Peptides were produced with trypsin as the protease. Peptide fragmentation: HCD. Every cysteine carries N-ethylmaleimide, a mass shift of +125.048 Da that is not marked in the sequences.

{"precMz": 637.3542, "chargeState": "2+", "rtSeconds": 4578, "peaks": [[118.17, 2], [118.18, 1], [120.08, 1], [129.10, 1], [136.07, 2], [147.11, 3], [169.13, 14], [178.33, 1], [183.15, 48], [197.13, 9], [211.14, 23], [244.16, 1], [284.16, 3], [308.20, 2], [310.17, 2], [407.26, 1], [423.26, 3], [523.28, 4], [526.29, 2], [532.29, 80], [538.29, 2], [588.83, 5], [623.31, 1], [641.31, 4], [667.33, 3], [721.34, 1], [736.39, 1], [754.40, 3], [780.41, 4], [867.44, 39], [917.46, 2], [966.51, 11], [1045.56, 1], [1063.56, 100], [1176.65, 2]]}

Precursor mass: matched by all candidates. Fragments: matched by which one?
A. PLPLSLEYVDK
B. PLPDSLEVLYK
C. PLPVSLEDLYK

C

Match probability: 0.99
Assigned peaks:
1063.56 → y9
532.29 → y9^2
183.15 → a2
867.44 → y7
211.14 → b2
169.13 → int PV-CO
966.51 → y8
197.13 → int PV
588.83 → y10^2
523.28 → y9-H2O^2
641.31 → int PVSLED
780.41 → y6
147.11 → y1
667.33 → y5
284.16 → int PVS
423.26 → y3
1176.65 → y10
310.17 → y2
538.29 → y4
136.07 → Imm-Y
526.29 → int PVSLE
308.20 → b3
129.10 → y1-H2O
1045.56 → y9-H2O
407.26 → b4